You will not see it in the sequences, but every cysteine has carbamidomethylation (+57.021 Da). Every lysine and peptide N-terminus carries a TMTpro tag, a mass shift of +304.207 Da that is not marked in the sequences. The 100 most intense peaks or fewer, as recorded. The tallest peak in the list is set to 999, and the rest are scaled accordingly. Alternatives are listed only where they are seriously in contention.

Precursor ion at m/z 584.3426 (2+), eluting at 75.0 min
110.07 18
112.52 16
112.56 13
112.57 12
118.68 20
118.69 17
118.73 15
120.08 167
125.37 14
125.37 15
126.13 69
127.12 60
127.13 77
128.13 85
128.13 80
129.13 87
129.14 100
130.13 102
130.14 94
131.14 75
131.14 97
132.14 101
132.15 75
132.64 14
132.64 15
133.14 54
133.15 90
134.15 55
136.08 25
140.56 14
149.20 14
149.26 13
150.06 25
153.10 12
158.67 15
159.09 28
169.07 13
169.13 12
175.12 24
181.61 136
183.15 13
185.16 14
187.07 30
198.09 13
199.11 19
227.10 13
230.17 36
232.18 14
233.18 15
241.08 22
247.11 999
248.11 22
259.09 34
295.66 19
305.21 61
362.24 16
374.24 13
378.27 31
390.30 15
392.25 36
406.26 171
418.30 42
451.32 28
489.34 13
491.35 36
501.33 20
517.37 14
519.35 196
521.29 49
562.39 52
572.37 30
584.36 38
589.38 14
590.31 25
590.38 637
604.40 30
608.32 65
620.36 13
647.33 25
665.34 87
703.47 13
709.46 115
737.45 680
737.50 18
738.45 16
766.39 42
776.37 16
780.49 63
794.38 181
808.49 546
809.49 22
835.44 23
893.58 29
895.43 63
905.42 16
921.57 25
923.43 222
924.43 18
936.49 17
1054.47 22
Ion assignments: y1 150.06, y2 247.11, b1 406.26, b2 519.35, b3 590.38, b4 737.45, b5 808.49, b6 921.57, b2-H2O 501.33, b3-H2O 572.37, a1 378.27, a2 491.35, a3 562.39, a4 709.46, a5 780.49, a6 893.58, imm F 120.08, cleaved tag 305.21, reporter 126.13, reporter 127.12, reporter 127.13, reporter 128.13, reporter 128.13, reporter 129.13, reporter 129.14, reporter 130.13, reporter 130.14, reporter 131.14, reporter 131.14, reporter 132.14, reporter 132.15, reporter 133.14, reporter 133.15, reporter 134.15, y2 13C 248.11, b4 13C 738.45, b5 13C 809.49
Peptide matches:
1. TLAFAIPM: 0.99
PTMs: only the fixed ones; Molecular formula: C49[13C]7H91N9[15N]2O13S; Calculated monoisotopic mass: 1166.6694 Da; Error: +1.1 ppm; Matched intensity: 73%; Cleavages seen: 7 of 7; Protein's organism: Homo sapiens; Measured neutral mass: 1166.671 Da; Residues the ladder does not order: none

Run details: The sample was sourced from Homo sapiens. Conditions of this sample: material: Merkel cell carcinoma cells. The protease used was trypsin. Precursors were fragmented using HCD; instrument: Orbitrap Eclipse.